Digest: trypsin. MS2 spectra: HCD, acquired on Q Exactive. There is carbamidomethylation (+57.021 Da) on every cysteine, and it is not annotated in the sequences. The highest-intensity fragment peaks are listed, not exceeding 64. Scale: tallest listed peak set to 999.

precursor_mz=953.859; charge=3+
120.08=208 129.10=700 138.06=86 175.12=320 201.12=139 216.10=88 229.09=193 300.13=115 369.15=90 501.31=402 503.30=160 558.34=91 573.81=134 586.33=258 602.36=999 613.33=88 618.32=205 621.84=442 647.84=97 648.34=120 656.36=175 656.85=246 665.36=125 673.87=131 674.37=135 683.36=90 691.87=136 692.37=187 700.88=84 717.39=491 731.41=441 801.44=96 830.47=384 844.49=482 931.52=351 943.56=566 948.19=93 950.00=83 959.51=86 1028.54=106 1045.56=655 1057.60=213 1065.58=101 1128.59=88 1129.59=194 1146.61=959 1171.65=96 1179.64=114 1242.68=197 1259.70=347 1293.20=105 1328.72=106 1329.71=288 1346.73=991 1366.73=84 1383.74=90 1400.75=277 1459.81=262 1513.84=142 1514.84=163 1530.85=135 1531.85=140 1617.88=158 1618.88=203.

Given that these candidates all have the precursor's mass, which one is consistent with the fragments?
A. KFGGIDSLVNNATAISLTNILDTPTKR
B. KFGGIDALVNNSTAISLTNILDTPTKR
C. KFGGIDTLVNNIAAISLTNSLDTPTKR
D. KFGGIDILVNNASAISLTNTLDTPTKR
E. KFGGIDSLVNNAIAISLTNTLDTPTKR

Which one? D, KFGGIDILVNNASAISLTNTLDTPTKR.

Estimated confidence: very high, 99%
Assigned peaks:
Imm-F	120.08
y1	175.12
int. IS	201.12
int. TN	216.10
int. NN	229.09
int. NNA	300.13
y4	501.31
b5	503.30
y10++	573.81
b11++	586.33
y5	602.36
b12-NH3++	613.33
b6	618.32
b12++	621.84
b13-H2O++	656.36
b13-NH3++	656.85
b13++	665.36
y12++	673.87
y12++ 13C	674.37
b14-H2O++	691.87
b14-H2O++ 13C	692.37
b14++	700.88
y6	717.39
b7	731.41
y7	830.47
b8	844.49
y8	931.52
b9	943.56
p-NH3+++	948.19
y18-H2O++	950.00
y9-NH3	1028.54
y9	1045.56
b10	1057.60
y10-H2O	1128.59
y10	1146.61
b11	1171.65
b12	1242.68
y11	1259.70
y12-H2O	1328.72
b13	1329.71
y12	1346.73
b14	1400.75
y13	1459.81
b15	1513.84
b15 13C	1514.84
y14	1530.85
y14 13C	1531.85
y15	1617.88
y15 13C	1618.88